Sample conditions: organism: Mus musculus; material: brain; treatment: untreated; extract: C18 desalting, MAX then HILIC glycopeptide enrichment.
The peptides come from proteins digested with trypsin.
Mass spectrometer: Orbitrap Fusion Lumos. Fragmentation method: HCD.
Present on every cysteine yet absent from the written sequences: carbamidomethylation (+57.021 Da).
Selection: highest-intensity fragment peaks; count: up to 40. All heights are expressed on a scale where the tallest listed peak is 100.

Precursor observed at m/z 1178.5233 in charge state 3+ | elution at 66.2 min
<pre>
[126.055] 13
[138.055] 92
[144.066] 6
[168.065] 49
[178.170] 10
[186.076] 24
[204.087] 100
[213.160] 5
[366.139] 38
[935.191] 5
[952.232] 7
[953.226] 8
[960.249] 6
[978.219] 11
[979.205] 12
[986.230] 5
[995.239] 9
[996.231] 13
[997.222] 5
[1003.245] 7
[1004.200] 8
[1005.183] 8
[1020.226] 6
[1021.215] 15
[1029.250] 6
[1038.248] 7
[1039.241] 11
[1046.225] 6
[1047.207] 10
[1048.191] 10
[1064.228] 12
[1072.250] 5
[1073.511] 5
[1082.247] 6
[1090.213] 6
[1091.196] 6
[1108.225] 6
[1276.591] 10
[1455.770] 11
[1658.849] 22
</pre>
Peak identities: nothing assigned
Leading candidate: no confident match